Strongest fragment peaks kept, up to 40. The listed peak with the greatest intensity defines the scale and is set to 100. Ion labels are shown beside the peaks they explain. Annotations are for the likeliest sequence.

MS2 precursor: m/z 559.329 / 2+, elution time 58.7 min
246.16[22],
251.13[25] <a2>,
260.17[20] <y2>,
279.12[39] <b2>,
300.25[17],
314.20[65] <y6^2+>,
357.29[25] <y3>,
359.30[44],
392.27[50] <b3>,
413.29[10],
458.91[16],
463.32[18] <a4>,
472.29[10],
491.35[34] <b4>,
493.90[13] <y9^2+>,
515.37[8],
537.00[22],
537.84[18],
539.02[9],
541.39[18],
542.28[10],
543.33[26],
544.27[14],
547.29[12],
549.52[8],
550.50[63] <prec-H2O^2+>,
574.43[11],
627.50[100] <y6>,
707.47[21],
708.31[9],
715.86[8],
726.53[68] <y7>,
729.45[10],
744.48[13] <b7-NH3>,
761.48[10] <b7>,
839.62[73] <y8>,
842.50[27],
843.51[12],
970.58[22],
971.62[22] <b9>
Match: MFLVGNVPLK
Match confidence: 99%
Formula: C53H88N12O12S
Explained intensity: 62%
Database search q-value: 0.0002
From protein: Methionine aminopeptidase (map, A0A1E7YTF0)
Protein positions: 125-134
Protein's organism: Acidithiobacillus caldus
Measured neutral mass: 1116.643 Da

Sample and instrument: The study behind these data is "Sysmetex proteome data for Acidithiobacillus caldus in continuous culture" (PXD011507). Sample species: Acidithiobacillus caldus. Reference proteome of the acidophilic sulfur-oxidising bacterium Acidithiobacillus caldus grown axenically in continuous culture, part of a biomining project studying planktonic and biofilm cells of single and mixed acidophile cultures on chalcopyrite. The sample: strain: DSM 8584; genome: GCF_000175575.2; setting: axenic continuous culture, 38 °C; medium: Mackintosh basal salt medium with 5 mM potassium tetrathionate, pH 2.0. Peptides were produced with trypsin as the protease. Fragmentation by CID; spectra measured on LTQ Orbitrap Elite. The fragment scans are low resolution (about ±0.5 m/z).